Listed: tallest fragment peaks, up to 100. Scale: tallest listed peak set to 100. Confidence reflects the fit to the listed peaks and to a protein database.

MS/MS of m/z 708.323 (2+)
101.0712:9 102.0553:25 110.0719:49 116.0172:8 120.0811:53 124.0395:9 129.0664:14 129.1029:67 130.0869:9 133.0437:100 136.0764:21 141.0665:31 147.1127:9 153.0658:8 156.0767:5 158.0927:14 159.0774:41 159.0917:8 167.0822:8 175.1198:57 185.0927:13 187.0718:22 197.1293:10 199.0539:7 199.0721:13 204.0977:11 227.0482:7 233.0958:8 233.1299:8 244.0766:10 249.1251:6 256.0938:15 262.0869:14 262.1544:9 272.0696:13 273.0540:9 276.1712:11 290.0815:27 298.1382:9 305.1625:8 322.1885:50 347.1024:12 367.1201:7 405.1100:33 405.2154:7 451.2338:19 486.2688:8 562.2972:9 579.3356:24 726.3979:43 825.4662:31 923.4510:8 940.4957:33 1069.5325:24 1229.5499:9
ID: GEC(+57.02)EDVFKEFR
ID confidence: 99%
Next best: none
Calculated mass: 1414.6187 Da
Backbone bonds with an ion: 9 of 10
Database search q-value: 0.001
Peptide ends: one end was not made by the enzyme
Fragment annotation:
m/z 102.0553: immonium E
m/z 120.0811: immonium F
m/z 133.0437: immonium C(cam)
m/z 158.0927: y_1-NH3
m/z 159.0774: a_2
m/z 175.1198: y_1
m/z 187.0718: b_2
m/z 262.0869: internal-EC(+57.02)-CO
m/z 272.0696: internal-EC(+57.02)-H2O
m/z 276.1712: internal-FK
m/z 290.0815: internal-EC(+57.02)
m/z 305.1625: y_2-NH3
m/z 322.1885: y_2
m/z 347.1024: b_3
m/z 405.1100: internal-C(+57.02)ED
m/z 405.2154: internal-FKE
m/z 451.2338: y_3
m/z 562.2972: y_4-NH3
m/z 579.3356: y_4
m/z 726.3979: y_5
m/z 825.4662: y_6
m/z 940.4957: y_7
m/z 1069.5325: y_8
m/z 1229.5499: y_9

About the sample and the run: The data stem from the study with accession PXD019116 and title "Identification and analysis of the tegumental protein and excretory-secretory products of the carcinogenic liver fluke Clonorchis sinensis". The study covers Rattus norvegicus and Clonorchis sinensis. Experimental condition: time: adult stage. Protease for the digest: trypsin. Which instrument? LTQ Orbitrap Elite.